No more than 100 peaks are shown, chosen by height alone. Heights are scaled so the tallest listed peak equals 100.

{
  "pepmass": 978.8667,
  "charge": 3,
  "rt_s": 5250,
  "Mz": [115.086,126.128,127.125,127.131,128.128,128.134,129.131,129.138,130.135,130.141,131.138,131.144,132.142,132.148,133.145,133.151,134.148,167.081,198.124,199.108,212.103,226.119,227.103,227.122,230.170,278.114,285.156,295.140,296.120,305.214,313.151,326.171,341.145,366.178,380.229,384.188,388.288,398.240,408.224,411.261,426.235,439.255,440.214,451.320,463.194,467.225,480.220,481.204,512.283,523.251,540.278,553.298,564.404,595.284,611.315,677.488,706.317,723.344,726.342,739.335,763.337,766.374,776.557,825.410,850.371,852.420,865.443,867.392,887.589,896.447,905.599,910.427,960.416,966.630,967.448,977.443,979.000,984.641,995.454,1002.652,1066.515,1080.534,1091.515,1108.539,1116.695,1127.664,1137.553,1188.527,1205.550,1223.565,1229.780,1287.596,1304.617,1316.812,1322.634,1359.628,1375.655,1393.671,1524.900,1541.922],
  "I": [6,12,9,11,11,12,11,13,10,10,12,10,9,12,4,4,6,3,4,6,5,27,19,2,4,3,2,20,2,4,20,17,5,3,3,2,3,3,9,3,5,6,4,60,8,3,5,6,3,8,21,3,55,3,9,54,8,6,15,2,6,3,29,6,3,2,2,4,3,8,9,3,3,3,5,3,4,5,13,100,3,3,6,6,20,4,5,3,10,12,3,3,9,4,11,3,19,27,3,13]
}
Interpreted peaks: 451.320 y1; 564.404 y2; 677.488 y3; 776.557 y4; 905.599 y5; 1002.652 y6; 1116.695 y7; 1229.780 y8; 1316.812 y9; 1541.922 y11; 595.284 b6; 723.344 b7; 867.392 b9; 995.454 b10; 1108.539 b11; 1223.565 b12; 1322.634 b13; 1393.671 b14; 887.589 y5-H2O; 984.641 y6-H2O; 1524.900 y11-NH3; 480.220 b5-H2O; 481.204 b5-NH3; 706.317 b7-NH3; 763.337 b8-NH3; 850.371 b9-NH3; 1091.515 b11-NH3; 1205.550 b12-H2O; 1304.617 b13-H2O; 1375.655 b14-H2O; 198.124 internal PQ-CO; 199.108 internal PE-CO; 212.103 internal NP; 226.119 internal PQ; 227.103 internal PE; 295.140 internal SPQ-H2O; 313.151 internal SPQ; 326.171 internal PEV; 341.145 internal NPE; 384.188 internal APQS; 426.235 internal PQSL; 439.255 internal PEVL; 440.214 internal NPEV; 467.225 internal PSPQG; 540.278 internal PQSLN; 611.315 internal PQGSQL; 305.214 intact tag; 126.128 reporter; 127.125 reporter; 127.131 reporter; 128.128 reporter; 128.134 reporter; 129.131 reporter; 129.138 reporter; 130.135 reporter; 130.141 reporter; 131.138 reporter; 131.144 reporter; 132.142 reporter; 132.148 reporter; 133.145 reporter; 133.151 reporter; 134.148 reporter; 227.122 internal PQ isotope
Candidate: QQGPSPQGSQLDVAPQSLNPEVLLK[TMTpro] (0.99)
PTMs: a TMTpro tag on K25 | Chemical formula: C122[13C]7H213N33[15N]2O42 | Backbone bonds with an ion: 17 of 24 | Precursor neutral mass: 2933.578 Da | Residues the ladder does not order: Q1-P6, G8-S9, P15-Q16

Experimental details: Biological source: Rattus norvegicus. The proteins were cleaved with trypsin. Instrument for these spectra: Q Exactive HF.